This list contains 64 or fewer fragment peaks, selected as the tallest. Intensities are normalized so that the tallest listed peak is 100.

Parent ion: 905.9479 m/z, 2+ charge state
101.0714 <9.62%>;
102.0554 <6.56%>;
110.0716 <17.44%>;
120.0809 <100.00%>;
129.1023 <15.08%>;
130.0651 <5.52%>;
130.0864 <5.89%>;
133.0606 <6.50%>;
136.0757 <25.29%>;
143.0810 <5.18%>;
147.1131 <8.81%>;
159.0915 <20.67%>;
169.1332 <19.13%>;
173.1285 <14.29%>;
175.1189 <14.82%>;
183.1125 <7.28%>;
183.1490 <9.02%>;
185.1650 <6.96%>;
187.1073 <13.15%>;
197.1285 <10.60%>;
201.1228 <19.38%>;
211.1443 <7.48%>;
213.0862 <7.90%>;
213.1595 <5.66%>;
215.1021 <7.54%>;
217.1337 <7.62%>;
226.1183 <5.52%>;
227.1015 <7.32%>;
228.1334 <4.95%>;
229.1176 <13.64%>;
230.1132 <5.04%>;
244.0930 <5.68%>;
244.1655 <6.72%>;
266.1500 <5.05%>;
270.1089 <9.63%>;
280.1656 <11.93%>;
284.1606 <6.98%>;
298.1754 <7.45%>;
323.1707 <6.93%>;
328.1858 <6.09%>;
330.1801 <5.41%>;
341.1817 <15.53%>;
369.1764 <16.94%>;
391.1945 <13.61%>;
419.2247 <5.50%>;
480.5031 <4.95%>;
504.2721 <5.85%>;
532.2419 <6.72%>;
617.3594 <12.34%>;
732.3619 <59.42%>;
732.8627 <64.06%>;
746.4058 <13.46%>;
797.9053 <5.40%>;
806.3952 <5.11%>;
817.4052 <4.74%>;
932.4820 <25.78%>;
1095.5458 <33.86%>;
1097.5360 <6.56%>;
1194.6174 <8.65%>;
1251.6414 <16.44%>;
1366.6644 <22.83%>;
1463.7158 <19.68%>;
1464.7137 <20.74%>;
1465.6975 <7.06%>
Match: LSFPN[+0.9840]GVYWELLSER (prob. 0.90)
Monoisotopic mass: 1809.8938 Da
Explained intensity: 65%
Cleavages seen: 12 of 14
Protein match: LD30155p (lost, Q9VN21)
Residues: 242-256
Species: Drosophila melanogaster
Measured neutral mass: 1809.881 Da
Residues whose order the peaks leave open: L1-S2, S13-E14
Labelled peaks:
175.1189: y1 +R
391.1945: y3 +SE
504.2721: y4 +L
617.3594: y5 +L
746.4058: y6 +E
932.4820: y7 +W
1095.5458: y8 +Y
1194.6174: y9 +V
1251.6414: y10 +G
1366.6644: y11 +N[+0.9840]
1463.7158: y12 +P
732.3619: y12²⁺
201.1228: b2 +LS
183.1125: b2-H2O
330.1801: b3-H2O
173.1285: a2
213.0862: int PN[+0.9840]
270.1089: int PN[+0.9840]G
369.1764: int PN[+0.9840]GV
532.2419: int PN[+0.9840]GVY
102.0554: imm E
120.0809: imm F
136.0757: imm Y
159.0915: imm W
732.8627: y12²⁺ isotope
1464.7137: y12 isotope

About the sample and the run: This one is from Drosophila melanogaster. Proteolysis was carried out with trypsin. Instrument: Q Exactive (fragmentation by HCD).